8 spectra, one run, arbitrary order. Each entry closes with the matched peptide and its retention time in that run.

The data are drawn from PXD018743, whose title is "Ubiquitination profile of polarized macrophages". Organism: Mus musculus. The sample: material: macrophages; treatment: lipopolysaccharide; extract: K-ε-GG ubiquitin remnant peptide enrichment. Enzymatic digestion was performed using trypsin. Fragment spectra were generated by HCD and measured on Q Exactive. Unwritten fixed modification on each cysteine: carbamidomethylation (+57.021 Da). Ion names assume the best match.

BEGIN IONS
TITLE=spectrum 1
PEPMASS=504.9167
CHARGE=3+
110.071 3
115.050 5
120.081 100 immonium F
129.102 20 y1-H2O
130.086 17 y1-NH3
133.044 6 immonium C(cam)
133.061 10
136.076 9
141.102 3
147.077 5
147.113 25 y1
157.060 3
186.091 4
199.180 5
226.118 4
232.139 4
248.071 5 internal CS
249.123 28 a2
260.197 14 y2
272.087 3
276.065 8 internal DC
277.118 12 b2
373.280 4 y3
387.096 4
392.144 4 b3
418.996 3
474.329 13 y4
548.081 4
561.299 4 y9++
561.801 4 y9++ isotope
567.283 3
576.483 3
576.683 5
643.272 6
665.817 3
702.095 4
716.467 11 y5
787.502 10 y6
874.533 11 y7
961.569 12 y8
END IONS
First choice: FEDCSSAK[+114.0429]TILK
Confidence in the match: 99%
Other contenders: -
RT (min): 40.0

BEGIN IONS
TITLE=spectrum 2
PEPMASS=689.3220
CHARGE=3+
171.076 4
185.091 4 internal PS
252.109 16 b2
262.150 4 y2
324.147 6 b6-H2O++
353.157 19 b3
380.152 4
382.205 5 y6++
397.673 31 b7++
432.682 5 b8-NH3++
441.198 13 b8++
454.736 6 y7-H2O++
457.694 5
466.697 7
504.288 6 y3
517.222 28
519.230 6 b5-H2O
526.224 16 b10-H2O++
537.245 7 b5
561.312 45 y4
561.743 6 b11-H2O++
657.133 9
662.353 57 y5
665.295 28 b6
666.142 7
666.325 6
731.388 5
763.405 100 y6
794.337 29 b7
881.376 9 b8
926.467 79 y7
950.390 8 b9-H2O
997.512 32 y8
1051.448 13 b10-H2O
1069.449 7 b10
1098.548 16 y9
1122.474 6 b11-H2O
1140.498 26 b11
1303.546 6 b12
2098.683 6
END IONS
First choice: HNTPSQESSTAYTTGK[+114.0429]SR
Confidence in the match: 99%
Other contenders: -
RT (min): 22.1

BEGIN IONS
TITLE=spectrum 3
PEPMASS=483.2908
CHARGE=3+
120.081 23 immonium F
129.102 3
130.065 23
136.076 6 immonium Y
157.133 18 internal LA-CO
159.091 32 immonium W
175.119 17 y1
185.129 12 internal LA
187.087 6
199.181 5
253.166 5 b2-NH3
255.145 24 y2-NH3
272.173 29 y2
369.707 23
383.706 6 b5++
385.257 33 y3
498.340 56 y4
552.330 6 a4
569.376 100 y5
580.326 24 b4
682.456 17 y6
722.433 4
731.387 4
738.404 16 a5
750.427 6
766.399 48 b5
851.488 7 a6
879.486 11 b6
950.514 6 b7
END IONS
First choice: LRYFWLALLPR
Confidence in the match: 99%
Other contenders: -
RT (min): 84.9

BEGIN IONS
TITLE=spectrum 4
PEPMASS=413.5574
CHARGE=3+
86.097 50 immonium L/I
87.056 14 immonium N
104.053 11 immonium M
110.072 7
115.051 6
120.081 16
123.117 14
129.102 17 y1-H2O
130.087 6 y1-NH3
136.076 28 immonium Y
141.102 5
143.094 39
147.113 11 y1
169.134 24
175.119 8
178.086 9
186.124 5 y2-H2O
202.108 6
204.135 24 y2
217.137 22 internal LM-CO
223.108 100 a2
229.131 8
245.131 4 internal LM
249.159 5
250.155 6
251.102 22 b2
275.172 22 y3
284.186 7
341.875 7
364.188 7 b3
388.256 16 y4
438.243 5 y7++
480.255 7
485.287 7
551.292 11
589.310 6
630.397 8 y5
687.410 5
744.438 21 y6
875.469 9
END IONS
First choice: SYLMNK[+114.0429]LAGK
Confidence in the match: 99%
Other contenders: -
RT (min): 47.6

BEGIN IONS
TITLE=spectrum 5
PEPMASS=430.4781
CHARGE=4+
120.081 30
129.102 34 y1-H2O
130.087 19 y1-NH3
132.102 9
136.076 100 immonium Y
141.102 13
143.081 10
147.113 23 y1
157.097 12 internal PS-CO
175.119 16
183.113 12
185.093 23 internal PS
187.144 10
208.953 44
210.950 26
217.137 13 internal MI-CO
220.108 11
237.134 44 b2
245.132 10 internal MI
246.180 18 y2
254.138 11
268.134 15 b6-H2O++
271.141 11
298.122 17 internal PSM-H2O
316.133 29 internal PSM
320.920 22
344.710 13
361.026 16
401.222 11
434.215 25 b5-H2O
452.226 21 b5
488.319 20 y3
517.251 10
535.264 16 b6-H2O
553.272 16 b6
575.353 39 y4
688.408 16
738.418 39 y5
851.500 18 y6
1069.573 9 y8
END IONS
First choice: VHGGTTPSMIYSK[+114.0429]VK
Confidence in the match: 99%
Other contenders: -
RT (min): 38.8

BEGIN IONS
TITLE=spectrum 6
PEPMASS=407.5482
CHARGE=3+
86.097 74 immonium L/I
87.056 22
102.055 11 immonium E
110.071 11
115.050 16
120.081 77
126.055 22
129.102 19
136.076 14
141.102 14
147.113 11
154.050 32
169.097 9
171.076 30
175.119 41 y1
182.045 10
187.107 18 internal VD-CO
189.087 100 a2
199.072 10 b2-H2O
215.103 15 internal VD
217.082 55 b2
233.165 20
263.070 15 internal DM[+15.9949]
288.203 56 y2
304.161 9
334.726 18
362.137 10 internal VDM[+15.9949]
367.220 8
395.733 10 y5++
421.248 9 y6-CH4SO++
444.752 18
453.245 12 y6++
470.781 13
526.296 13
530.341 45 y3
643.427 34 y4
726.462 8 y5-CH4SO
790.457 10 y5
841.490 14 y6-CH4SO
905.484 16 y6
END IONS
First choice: SEVDM[+15.9949]LK[+114.0429]IR
Confidence in the match: 99%
Other contenders: -
RT (min): 39.0

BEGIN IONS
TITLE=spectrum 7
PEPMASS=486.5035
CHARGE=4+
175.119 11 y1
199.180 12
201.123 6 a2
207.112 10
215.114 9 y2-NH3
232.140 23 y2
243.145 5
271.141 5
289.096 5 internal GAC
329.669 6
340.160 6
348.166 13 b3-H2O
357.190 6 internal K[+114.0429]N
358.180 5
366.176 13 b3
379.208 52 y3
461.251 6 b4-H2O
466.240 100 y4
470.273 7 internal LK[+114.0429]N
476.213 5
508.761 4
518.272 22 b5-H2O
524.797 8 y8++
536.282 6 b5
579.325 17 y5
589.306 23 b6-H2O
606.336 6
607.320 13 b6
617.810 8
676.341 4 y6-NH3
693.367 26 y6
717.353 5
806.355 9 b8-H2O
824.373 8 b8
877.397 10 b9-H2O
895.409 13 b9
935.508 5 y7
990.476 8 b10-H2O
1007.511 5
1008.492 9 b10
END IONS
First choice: EVHLGACGALK[+114.0429]NISFGR
Confidence in the match: 99%
Other contenders: -
RT (min): 55.5

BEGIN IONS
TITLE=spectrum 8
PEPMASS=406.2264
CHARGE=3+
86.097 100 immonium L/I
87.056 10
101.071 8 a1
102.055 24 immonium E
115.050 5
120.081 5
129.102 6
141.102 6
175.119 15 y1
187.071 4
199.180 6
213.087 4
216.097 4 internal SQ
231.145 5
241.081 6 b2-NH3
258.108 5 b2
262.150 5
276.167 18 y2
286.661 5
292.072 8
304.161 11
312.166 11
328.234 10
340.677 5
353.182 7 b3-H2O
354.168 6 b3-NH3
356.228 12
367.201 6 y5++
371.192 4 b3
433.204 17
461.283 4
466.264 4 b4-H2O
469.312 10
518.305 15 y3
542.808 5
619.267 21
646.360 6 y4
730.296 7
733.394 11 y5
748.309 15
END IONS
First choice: QELLSQK[+114.0429]TR
Confidence in the match: 99%
Other contenders: -
RT (min): 27.7